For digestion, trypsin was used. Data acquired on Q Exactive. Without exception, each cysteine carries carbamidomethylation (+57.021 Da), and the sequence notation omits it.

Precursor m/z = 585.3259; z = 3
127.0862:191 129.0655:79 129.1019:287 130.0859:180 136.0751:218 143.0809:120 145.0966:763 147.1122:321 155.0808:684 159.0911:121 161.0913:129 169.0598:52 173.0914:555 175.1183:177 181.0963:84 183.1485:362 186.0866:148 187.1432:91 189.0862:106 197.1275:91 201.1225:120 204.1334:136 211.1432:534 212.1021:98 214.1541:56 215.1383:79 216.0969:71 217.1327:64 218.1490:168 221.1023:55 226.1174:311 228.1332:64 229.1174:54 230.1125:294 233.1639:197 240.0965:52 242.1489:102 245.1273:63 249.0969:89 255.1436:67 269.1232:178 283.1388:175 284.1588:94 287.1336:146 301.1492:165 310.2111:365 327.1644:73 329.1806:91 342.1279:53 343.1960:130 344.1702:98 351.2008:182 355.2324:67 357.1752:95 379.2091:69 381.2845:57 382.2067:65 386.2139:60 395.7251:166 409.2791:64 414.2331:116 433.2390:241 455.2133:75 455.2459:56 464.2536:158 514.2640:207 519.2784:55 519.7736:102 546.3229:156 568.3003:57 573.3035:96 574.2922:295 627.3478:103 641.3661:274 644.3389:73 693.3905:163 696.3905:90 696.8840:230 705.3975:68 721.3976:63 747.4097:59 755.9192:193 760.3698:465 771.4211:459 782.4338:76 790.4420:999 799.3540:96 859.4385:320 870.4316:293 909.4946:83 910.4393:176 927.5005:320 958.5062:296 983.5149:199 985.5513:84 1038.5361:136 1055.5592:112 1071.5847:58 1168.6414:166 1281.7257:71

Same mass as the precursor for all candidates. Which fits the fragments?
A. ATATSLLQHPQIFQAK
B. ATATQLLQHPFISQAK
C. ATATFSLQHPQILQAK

Candidate B.

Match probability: 99%
Assignments: 147.1122 (y1+); 218.1490 (y2+); 433.2390 (y4+); 546.3229 (y5+); 693.3905 (y6+); 790.4420 (y7+); 395.7251 (y7++); 927.5005 (y8+); 464.2536 (y8++); 1055.5592 (y9+); 1168.6414 (y10+); 1281.7257 (y11+); 641.3661 (y11++); 705.3975 (y12++); 755.9192 (y13++); 173.0914 (b2+); 129.1019 (y1-H2O+); 130.0859 (y1-NH3+); 201.1225 (y2-NH3+); 329.1806 (y3-NH3+); 909.4946 (y8-H2O+); 455.2459 (y8-H2O++); 1038.5361 (y9-NH3+); 519.2784 (y9-H2O++); 519.7736 (y9-NH3++); 696.3905 (y12-H2O++); 696.8840 (y12-NH3++); 747.4097 (y13-NH3++); 782.4338 (y14-H2O++); 155.0808 (b2-H2O+); 226.1174 (b3-H2O+); 327.1644 (b4-H2O+); 145.0966 (a2+); 212.1021 (int TQ-H2O); 214.1541 (int QL-CO); 216.0969 (int SQ); 217.1327 (int PF-CO); 230.1125 (int TQ); 242.1489 (int QL); 245.1273 (int PF); 269.1232 (int SQA-H2O); 283.1388 (int ATQ-H2O); 287.1336 (int SQA); 301.1492 (int ATQ); 343.1960 (int TQL); 355.2324 (int QLL); 379.2091 (int LQH); 414.2331 (int ATQL); 573.3035 (int PFISQ); 644.3389 (int PFISQA)